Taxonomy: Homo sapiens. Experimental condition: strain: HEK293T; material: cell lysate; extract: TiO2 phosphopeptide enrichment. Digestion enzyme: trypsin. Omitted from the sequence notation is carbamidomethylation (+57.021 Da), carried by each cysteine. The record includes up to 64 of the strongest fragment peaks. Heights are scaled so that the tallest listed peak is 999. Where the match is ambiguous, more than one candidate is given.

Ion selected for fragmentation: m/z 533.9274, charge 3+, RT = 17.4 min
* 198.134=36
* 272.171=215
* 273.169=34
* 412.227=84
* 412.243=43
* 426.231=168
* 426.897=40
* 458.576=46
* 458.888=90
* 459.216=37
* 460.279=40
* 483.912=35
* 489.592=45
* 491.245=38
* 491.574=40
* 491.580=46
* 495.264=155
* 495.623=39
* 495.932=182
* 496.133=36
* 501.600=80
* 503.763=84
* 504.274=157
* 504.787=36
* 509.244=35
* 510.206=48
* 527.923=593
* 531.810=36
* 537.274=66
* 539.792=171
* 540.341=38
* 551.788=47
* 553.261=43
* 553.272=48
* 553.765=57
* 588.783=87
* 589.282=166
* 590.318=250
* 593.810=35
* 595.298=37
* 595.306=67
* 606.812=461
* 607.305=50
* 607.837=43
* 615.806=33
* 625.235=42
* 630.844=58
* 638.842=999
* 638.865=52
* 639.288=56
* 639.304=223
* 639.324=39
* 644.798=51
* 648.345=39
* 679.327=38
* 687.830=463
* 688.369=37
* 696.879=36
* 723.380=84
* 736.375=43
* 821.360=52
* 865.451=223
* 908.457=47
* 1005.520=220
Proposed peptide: QPPTAAGRPVDAS[Phospho]PR
P(correct): 99%
Modified residues: phosphorylation on S13
Theoretical neutral mass: 1598.7566 Da
Mass error: +2.3 ppm
Explained intensity: 53%
Bond coverage: 8 of 14
Organism: Homo sapiens
Stretches of unproven order: Q1-P2, A6-R8, P9-V10, A12-S13, P14-R15
Fragment ions:
  272.17 y2
  412.23 y4-H3PO4
  458.89 y13+++
  504.27 y10-H3PO4++
  510.21 y4
  527.92 p-H2O+++
  537.27 b11-NH3++
  539.79 y11-H3PO4++
  553.26 y10++
  553.77 y10++ isotope
  588.78 y11++
  590.32 y12-H3PO4++
  625.24 y5
  638.84 y13-H3PO4++
  639.30 y12++
  687.83 y13++
  723.38 y7-H3PO4
  821.36 y7